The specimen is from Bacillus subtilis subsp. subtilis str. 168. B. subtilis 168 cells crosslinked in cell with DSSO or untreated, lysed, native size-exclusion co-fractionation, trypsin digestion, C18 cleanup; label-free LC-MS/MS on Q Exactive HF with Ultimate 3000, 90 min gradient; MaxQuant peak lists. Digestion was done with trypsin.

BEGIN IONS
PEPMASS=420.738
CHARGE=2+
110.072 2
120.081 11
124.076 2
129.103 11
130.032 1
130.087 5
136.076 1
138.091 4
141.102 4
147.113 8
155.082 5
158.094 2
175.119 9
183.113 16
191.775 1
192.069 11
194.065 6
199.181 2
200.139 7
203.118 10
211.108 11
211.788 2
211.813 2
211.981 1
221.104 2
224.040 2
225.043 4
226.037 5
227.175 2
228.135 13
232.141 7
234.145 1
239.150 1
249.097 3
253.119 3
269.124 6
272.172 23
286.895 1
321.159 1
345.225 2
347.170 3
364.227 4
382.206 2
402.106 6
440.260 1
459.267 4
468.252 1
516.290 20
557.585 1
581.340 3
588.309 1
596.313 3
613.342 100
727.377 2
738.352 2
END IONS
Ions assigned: 175.12 -> y1 +R, 232.14 -> y2 +G, 345.23 -> y3 +I, 459.27 -> y4 +N, 516.29 -> y5 +G, 613.34 -> y6 +P, 228.14 -> b2 +IN, 382.21 -> b4 +PG, 158.09 -> y1-NH3, 596.31 -> y6-NH3, 211.11 -> b2-NH3, 200.14 -> a2, 155.08 -> internal-PG, 269.12 -> internal-NPG
Proposed sequence: INPGNIGR 99%
Formula: C35H61N13O11
Calculated mass: 839.4613 Da
Intensity explained: 52%
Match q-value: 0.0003
From protein: 4-hydroxy-3-methylbut-2-en-1-yl diphosphate synthase (flavodoxin) (ispG, P54482)
Protein's organism: Bacillus subtilis